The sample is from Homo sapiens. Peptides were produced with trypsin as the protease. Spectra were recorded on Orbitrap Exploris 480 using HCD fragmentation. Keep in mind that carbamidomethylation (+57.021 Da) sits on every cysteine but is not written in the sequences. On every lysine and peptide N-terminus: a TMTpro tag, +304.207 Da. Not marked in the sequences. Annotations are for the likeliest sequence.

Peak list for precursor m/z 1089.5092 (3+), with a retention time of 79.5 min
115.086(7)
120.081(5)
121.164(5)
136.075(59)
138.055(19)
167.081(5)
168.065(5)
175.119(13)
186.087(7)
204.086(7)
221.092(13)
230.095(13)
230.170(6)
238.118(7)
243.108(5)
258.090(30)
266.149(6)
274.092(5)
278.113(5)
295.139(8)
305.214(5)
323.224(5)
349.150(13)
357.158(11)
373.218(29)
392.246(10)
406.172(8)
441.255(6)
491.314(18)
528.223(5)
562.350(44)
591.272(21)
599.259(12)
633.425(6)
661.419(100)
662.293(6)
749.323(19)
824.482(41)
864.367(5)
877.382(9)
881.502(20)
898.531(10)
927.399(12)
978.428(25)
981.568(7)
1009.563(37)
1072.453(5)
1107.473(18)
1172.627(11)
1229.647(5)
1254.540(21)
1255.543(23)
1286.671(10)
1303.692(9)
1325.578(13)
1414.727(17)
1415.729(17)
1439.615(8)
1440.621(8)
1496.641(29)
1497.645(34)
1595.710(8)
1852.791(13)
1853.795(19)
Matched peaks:
- y_1 +R, 175.119
- y_3 +PT, 373.218
- y_5 +CE, 662.293
- y_6 +S, 749.323
- y_7 +Q, 877.382
- y_8 +T, 978.428
- y_9 +E, 1107.473
- y_10 +F, 1254.540
- y_11 +A, 1325.578
- y_12 +N, 1439.615
- y_13 +G, 1496.641
- y_14 +V, 1595.710
- y_16 +PC, 1852.791
- b_1 +S, 392.246
- b_2 +V, 491.314
- b_3 +A, 562.350
- b_4 +V, 661.419
- b_5 +Y, 824.482
- b_6 +G, 881.502
- b_7 +Q, 1009.563
- b_8 +Y, 1172.627
- b_9 +G, 1229.647
- b_10 +G, 1286.671
- b_11 +Q, 1414.727
- a_4, 633.425
- a_7, 981.568
- internal GQ, 186.087
- internal YG, 221.092
- internal PC-CO, 230.095
- internal GGQ, 243.108
- internal PC, 258.090
- internal YGG, 278.113
- internal YGQ, 349.150
- internal PCV, 357.158
- internal GQYG, 406.172
- internal PCVGN, 528.223
- internal PCVGNA, 599.259
- imm F, 120.081
- imm Y, 136.075
- cleaved tag, 305.214
- y_10 isotope, 1255.543
- b_11 isotope, 1415.729
- y_12 isotope, 1440.621
- y_13 isotope, 1497.645
- y_16 isotope, 1853.795
Candidate peptides:
* SVAVYGQYGGQPCVGNAFETQSCEPTR	almost certain
Modified residues: only the fixed ones
Formula: C133[13C]7H213N37[15N]2O47S2
Matched intensity: 84%
Backbone bonds with an ion: 23 of 26
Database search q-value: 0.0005
Protein match: Complement component C7 (C7, P10643)
Observed mass: 3265.506 Da